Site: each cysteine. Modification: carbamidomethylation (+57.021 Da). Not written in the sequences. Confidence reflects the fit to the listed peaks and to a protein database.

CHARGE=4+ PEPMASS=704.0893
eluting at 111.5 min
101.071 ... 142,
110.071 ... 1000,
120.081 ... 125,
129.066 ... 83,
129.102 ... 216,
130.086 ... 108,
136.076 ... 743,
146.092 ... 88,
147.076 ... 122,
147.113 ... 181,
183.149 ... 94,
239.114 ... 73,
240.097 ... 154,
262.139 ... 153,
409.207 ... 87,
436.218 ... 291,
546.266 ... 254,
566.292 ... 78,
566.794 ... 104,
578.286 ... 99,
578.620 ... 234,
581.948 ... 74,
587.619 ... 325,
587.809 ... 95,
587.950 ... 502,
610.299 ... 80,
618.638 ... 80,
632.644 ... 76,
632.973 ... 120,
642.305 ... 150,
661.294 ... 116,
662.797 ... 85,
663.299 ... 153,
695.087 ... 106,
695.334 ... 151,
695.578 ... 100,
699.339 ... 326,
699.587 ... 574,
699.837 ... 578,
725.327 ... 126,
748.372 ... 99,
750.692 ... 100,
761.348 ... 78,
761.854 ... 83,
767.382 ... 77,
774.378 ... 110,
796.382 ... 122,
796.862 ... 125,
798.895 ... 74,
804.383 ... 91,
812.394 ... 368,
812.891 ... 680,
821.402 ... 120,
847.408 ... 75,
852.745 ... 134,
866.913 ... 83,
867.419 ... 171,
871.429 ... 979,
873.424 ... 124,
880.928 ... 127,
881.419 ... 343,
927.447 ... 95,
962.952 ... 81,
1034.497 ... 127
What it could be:
1) QQESLARHLQTYGEHYPLDHFDK as its M+1 isotope, fairly confident, 85%
2) another sequence or form, doubtful, 15%
Modified residues: none
Formula: C125H182N36O39
Theoretical neutral mass: 2811.3365 Da
Share of listed intensity explained: 67%
Organism: Homo sapiens
Measured neutral mass: 2812.328 Da (M+1 peak)
Stretches of unproven order: E3-E14
Interpreted peaks:
101.071 ... 142 [a1],
110.071 ... 1000 [immonium H],
120.081 ... 125 [immonium F],
129.066 ... 83 [?],
129.102 ... 216 [y1-H2O],
130.086 ... 108 [y1-NH3],
136.076 ... 743 [immonium Y],
146.092 ... 88 [?],
147.076 ... 122 [?],
147.113 ... 181 [y1],
183.149 ... 94 [?],
239.114 ... 73 [b2-H2O],
240.097 ... 154 [b2-NH3],
262.139 ... 153 [y2],
409.207 ... 87 [y3],
436.218 ... 291 [y7^2+],
546.266 ... 254 [y4],
566.292 ... 78 [?],
566.794 ... 104 [?],
578.286 ... 99 [?],
578.620 ... 234 [?],
581.948 ... 74 [?],
587.619 ... 325 [?],
587.809 ... 95 [?],
587.950 ... 502 [?],
610.299 ... 80 [PLDHF internal],
618.638 ... 80 [?],
632.644 ... 76 [?],
632.973 ... 120 [?],
642.305 ... 150 [?],
661.294 ... 116 [y5],
662.797 ... 85 [?],
663.299 ... 153 [?],
695.087 ... 106 [?],
695.334 ... 151 [?],
695.578 ... 100 [?],
699.339 ... 326 [precursor-H2O^4+],
699.587 ... 574 [precursor-NH3^4+],
699.837 ... 578 [precursor-NH3^4+ 13C],
725.327 ... 126 [PLDHFD internal],
748.372 ... 99 [b13-NH3^2+],
750.692 ... 100 [?],
761.348 ... 78 [?],
761.854 ... 83 [?],
767.382 ... 77 [?],
774.378 ... 110 [y6],
796.382 ... 122 [?],
796.862 ... 125 [?],
798.895 ... 74 [?],
804.383 ... 91 [?],
812.394 ... 368 [b14-H2O^2+],
812.891 ... 680 [b14-NH3^2+],
821.402 ... 120 [b14^2+],
847.408 ... 75 [?],
852.745 ... 134 [y21^3+],
866.913 ... 83 [?],
867.419 ... 171 [?],
871.429 ... 979 [y7],
873.424 ... 124 [?],
880.928 ... 127 [b15-H2O^2+],
881.419 ... 343 [b15-NH3^2+],
927.447 ... 95 [?],
962.952 ... 81 [b16-NH3^2+],
1034.497 ... 127 [y8]

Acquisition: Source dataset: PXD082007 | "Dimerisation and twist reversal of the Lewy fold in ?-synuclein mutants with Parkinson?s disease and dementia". The sample originates from Homo sapiens. Protease for the digest: trypsin. The method of fragmentation was HCD.